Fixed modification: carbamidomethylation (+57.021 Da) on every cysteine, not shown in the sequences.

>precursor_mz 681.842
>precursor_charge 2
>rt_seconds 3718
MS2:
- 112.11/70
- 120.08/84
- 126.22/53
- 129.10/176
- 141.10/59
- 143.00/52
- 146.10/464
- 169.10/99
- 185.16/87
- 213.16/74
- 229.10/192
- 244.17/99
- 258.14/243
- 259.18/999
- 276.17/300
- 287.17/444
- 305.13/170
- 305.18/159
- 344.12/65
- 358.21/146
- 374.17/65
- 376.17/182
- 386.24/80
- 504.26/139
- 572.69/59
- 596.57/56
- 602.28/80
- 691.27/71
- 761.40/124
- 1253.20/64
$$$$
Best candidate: [Delta:H(2)C(2)]-LFAEDPMFKPAA
Confidence: 40%
Also possible: another sequence or form (prob. 60%)
Fragment assignments:
258.14  y3
386.24  y4
761.40  y7
287.17  b2
358.21  b3
602.28  b5
112.11  a1
259.18  a2
141.10  internal-PA-CO
169.10  internal-PA
229.10  internal-PM
276.17  internal-FK
344.12  internal-DPM
376.17  internal-PMF
504.26  internal-PMFK
120.08  immonium F

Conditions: The study's record names Gasterosteus aculeatus and Schistocephalus solidus. The sample: setting: wild-caught, freshwater lake. enzyme=trypsin. Analysis was carried out on Q Exactive HF-X.